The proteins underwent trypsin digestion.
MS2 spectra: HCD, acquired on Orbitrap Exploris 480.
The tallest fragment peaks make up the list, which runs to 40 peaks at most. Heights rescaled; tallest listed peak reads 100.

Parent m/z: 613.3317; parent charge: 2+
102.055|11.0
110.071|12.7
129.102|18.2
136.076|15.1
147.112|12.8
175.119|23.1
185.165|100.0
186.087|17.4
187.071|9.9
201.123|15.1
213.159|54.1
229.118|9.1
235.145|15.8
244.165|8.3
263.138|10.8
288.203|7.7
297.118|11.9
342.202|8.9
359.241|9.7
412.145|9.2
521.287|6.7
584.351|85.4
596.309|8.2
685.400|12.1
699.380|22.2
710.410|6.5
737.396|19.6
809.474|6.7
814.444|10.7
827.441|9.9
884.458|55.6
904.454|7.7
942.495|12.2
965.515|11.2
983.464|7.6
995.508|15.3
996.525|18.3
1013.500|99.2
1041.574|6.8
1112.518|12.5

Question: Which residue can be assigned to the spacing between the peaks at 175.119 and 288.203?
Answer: The gap comes to 113.084. The residue that fits is leucine or isoleucine (L/I), residue mass 113.084.

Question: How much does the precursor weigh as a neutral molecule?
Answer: 1224.649 Da. Working: subtract the proton mass 1.00728 from the m/z, then multiply by 2.

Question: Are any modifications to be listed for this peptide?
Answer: No modification to report.

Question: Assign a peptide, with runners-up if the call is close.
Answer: LVEGQDPQAIR, probability 0.99

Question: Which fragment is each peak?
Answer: immonium E = 102.055; y1 = 175.119; a2 = 185.165; int(GQ) = 186.087; int(EG) = 187.071; int(VE-CO) = 201.123; b2 = 213.159; int(VE) = 229.118; y2 = 288.203; b3 = 342.202; y3 = 359.241; y5 = 584.351; y6 = 699.380; y7 = 827.441; y8 = 884.458; y9 = 1013.500

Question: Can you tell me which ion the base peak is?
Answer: mz=185.165; ion=a2; description=the first 2 residues (LV), charge 1+, minus CO

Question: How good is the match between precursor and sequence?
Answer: With a calculated m/z of 613.3304, the error comes to +2.1 ppm.